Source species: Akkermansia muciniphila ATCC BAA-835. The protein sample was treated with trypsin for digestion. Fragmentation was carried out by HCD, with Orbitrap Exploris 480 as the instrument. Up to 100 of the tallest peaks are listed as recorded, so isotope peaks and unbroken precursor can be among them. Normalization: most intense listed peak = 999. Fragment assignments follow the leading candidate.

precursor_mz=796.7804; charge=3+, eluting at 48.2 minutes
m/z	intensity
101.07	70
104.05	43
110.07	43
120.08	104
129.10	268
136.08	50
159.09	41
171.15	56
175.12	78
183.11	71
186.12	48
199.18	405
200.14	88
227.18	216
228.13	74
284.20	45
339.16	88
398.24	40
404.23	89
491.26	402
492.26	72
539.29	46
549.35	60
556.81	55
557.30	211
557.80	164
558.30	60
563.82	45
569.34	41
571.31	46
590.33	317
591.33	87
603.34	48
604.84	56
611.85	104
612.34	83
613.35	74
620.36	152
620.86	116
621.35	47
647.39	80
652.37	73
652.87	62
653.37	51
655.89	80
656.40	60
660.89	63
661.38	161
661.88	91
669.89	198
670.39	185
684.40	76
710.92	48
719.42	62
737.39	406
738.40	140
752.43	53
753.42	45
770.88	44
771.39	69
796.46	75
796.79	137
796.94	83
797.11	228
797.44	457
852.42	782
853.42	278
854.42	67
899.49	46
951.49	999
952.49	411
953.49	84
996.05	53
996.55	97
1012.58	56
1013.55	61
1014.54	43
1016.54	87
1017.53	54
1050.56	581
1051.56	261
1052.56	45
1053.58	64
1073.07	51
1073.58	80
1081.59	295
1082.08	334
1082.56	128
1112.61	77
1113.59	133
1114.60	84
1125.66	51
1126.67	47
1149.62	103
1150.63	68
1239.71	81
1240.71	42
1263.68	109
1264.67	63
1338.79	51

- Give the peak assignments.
  175.12,y_1 +R
404.23,y_4 +ASA
491.26,y_5 +S
590.33,y_6 +V
737.39,y_7 +F
852.42,y_8 +D
951.49,y_9 +V
1050.56,y_10 +V
1149.62,y_11 +V
1263.68,y_12 +N
996.05,y_19^2
1081.59,y_21^2 +GN
227.18,b_2 +LL
284.20,b_3 +G
398.24,b_4 +N
1012.58,b_10
1125.66,b_11 +L
1239.71,b_12 +N
620.36,b_12^2
1338.79,b_13 +V
669.89,b_13^2
719.42,b_14^2 +V
1073.07,y_21-NH3^2
539.29,b_6-NH3
652.37,b_7-NH3
752.43,b_8-H2O
753.42,b_8-NH3
611.85,b_12-NH3^2
660.89,b_13-H2O^2
661.38,b_13-NH3^2
710.92,b_14-NH3^2
199.18,a_2
200.14,internal NL-CO
228.13,internal NL
120.08,F immonium
492.26,y_5 M+1
591.33,y_6 M+1
612.34,b_12-NH3^2 M+1
620.86,b_12^2 M+1
661.88,b_13-NH3^2 M+1
670.39,b_13^2 M+1
738.40,y_7 M+1
853.42,y_8 M+1
952.49,y_9 M+1
953.49,y_9 M+2
996.55,y_19^2 M+1
1051.56,y_10 M+1
1052.56,y_10 M+2
1073.58,y_21-NH3^2 M+1
1150.63,y_11 M+1
1240.71,b_12 M+1

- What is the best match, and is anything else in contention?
  LLGNGTLTKNLNVVVDFVSASAR
Chance of being right: 0.99

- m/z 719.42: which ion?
  The peak at m/z 719.42 comes from b_14^2, that is, the first 14 residues (LLGNGTLTKNLNVV), charge 2+.

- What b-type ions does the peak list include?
  b2, b3, b4, b10, b11, b12, b13 and b14.

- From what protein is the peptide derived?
  Large ribosomal subunit protein uL15 (rplO, B2UQM8), residues 114 to 136.

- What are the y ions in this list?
  y1, y4, y5, y6, y7, y8, y9, y10, y11, y12, y19 and y21.